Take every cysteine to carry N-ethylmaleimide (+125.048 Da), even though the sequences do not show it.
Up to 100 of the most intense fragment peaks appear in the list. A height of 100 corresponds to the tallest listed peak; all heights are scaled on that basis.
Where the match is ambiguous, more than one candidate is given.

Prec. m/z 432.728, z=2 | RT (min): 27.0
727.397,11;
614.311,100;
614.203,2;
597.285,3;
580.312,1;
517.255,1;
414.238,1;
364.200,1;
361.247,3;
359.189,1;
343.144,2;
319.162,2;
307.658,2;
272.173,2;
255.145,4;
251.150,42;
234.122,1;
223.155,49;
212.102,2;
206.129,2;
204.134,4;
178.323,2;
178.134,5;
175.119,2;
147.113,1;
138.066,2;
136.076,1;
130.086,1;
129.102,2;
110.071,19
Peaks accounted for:
- 175.12: y_1 +R
- 272.17: y_2 +P
- 517.26: y_4 +NM
- 614.31: y_5 +P
- 307.66: y_5²⁺
- 727.40: y_6 +L
- 364.20: y_6²⁺
- 251.15: b_2 +HL
- 255.15: y_2-NH3
- 597.29: y_5-NH3
- 223.16: a_2
- 212.10: internal PN
- 343.14: internal PNM
- 110.07: H immonium
Possible sequences: {"HLPNMPR": "confident, 99%"}
Chemical formula: C37H61N13O9S | Calculated monoisotopic mass: 863.4436 Da | Share of listed intensity explained: 88% | Cleavages seen: 5 of 6 | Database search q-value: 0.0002 | Protein match: non-specific serine/threonine protein kinase (FGENESH: predicted gene_6.251, A0A0K3CEV0) | Residues: 56-62 | Taxon: Rhodotorula toruloides | Neutral mass: 863.441 Da

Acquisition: Organisms in this study: Yarrowia lipolytica and Rhodotorula toruloides. Experimental condition: strain: IFO0880; material: cells; method: label-free data-dependent acquisition, Orbitrap Fusion Lumos. Proteins were proteolysed with trypsin. MS/MS fragmentation: HCD.